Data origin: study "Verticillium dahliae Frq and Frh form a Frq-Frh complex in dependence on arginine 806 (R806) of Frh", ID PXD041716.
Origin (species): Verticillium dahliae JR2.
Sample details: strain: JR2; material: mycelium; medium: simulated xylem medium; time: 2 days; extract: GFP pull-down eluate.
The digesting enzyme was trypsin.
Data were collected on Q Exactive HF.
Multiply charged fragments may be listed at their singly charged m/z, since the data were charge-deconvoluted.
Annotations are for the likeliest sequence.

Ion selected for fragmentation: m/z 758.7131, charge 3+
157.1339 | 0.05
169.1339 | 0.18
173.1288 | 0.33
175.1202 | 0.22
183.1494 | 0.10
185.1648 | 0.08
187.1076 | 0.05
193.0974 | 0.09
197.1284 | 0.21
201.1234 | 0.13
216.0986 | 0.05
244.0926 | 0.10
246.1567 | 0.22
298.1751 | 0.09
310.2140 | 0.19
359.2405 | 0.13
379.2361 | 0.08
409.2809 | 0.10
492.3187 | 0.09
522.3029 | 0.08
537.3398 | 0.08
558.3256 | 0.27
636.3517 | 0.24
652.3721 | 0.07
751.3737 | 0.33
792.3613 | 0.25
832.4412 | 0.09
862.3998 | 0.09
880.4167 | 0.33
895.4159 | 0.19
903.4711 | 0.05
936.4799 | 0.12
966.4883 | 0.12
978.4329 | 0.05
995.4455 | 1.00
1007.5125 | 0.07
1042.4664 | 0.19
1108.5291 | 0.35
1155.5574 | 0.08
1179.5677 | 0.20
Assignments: {"y1": 175.1202, "y2": 246.1567, "y3": 359.2405, "y4": 522.3029, "y5": 636.3517, "y6": 751.3737, "y7": 880.4167, "y8": 995.4455, "y9": 1108.5291, "y10": 1179.5677, "b2": 201.1234, "b3": 298.1751, "y7-H2O": 862.3998, "b4-H2O": 379.2361, "b5-H2O": 492.3187, "a2": 173.1288, "internal-PV-CO": 169.1339, "internal-PV": 197.1284, "internal-QD-CO": 216.0986, "internal-QD": 244.0926, "internal-LPV": 310.2140, "internal-PVLV": 409.2809, "internal-PVLVQ": 537.3398, "internal-PVLVQD": 652.3721}
Likeliest peptide: SLPVLVQDNEALDEDNYLAR (confidence 99%)
Modified residues: none; Calculated monoisotopic mass: 2273.1176 Da; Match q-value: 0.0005; Source protein: cysteine--tRNA ligase (BJF96_g6768, A0A2J8CUM2); Position in protein: 116-135; Protein's organism: Verticillium dahliae